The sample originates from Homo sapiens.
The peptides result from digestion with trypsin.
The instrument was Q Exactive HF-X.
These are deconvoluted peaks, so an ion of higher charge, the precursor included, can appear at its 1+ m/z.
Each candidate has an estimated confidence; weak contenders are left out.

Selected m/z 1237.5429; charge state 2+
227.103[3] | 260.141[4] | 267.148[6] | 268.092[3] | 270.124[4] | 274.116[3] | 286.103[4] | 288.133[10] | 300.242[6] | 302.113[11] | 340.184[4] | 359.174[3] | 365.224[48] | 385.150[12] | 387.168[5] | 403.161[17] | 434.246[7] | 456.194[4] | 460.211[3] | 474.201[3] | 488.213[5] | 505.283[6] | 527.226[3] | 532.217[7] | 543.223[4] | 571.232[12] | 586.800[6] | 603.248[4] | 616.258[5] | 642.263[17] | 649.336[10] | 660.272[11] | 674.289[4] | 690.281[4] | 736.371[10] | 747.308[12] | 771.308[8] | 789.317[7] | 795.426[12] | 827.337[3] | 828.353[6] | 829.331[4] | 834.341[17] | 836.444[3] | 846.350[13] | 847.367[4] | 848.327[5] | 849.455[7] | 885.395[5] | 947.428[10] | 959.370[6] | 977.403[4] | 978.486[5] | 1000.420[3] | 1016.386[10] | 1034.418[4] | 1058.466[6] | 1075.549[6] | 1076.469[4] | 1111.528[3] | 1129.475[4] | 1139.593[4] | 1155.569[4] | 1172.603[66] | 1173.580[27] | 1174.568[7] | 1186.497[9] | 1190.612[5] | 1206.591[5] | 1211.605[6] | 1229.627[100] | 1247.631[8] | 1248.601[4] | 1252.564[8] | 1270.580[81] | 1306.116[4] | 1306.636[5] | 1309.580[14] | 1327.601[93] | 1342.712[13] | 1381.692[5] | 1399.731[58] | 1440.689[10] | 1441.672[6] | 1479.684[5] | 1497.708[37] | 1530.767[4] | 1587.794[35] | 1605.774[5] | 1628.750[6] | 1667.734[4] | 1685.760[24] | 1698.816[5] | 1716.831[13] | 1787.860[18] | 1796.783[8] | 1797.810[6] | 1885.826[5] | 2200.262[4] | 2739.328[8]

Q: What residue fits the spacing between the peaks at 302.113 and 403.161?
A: The residue mass of threonine (T) is 101.048, which matches the gap of 101.048.

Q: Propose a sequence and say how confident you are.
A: DWTWAEGMGLGPPELSGSAS[Phospho]PSR[Label:13C(6)], probability 99%

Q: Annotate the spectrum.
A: y13-H3PO4 1229.63, y13 1327.60, y12 1270.58, y12-H3PO4 1172.60, y15-H3PO4 1399.73, y3 365.22, y15 1497.71, y17-H3PO4 1587.79, y17 1685.76, y19-H3PO4 1787.86, y8 834.34, b3 403.16, b5-H2O 642.26, y13-H2O 1309.58, b7 846.35, y18-H3PO4 1716.83, y14-H3PO4 1342.71, b3-H2O 385.15, b4-H2O 571.23, y7 747.31, b5 660.27, b2 302.11, y14 1440.69, internal WT 288.13, y9 947.43, y8-H3PO4 736.37, b9-H2O 1016.39, y7-H3PO4 649.34, b11-H2O 1186.50, y18-H2O 1796.78, y12-H2O 1252.56, b6-H2O 771.31, y4-H3PO4 434.25, y4 532.22, b6 789.32, y9-H3PO4 849.46, y5-H3PO4 505.28, y10-H2O 1058.47, y16 1628.75, b8-H2O 959.37, y12-H3PO4++ 586.80, y18-NH3 1797.81, y11-H3PO4 1075.55, y19 1885.83, y10-H3PO4 978.49, internal WAE 387.17, internal TWAE 488.21, y15-H2O 1479.68, internal WT-CO 260.14, b9 1034.42, b10-H2O 1129.48, y16-H3PO4 1530.77, internal WT-H2O 270.12, y10 1076.47, internal PEL 340.18, y17-H2O 1667.73, y5 603.25, y6 690.28, a2 274.12, internal PE 227.10, internal GMGL 359.17

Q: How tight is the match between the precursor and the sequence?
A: The calculated m/z comes out at 1237.5431, for an error of -0.2 ppm.

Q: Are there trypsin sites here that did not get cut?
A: No site was missed.

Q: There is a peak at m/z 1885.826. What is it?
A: The identity of the m/z 1885.826 peak is y19: the last 19 residues (AEGMGLGPPELSGSASPSR), charge 1+.